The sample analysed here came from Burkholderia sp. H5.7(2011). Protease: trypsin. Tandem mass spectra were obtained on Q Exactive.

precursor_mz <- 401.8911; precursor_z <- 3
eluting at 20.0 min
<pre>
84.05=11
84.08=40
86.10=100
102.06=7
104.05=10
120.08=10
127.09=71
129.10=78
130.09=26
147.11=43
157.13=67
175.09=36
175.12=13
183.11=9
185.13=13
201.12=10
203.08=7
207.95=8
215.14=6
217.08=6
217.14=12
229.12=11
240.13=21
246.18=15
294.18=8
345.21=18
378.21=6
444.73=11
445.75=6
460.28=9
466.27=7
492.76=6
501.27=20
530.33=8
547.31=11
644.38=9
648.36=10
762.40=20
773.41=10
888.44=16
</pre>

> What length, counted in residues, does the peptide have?
Its length is 11 residues.

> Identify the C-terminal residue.
K (lysine).

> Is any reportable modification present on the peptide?
No modification to report.

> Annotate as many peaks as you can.
147.11 [y1], 246.18 [y2], 460.28 [y4], 547.31 [y5], 648.36 [y6], 762.40 [y7], 445.75 [y8^2+], 185.13 [b2], 129.10 [y1-H2O], 130.09 [y1-NH3], 501.27 [y9-H2O^2+], 157.13 [a2], 84.05 [imm E-H2O], 84.08 [imm K-NH3], 86.10 [imm L/I], 102.06 [imm E]

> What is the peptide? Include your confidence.
ALEKNTSDVVK
Match probability: 99%
Alternative assignments: nothing close

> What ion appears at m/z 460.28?
Identity of m/z 460.28: y4 - the last 4 residues (DVVK), charge 1+.

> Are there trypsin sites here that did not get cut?
The peptide has 1, after K4.

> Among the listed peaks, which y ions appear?
y1, y2, y4, y5, y6, y7 and y8.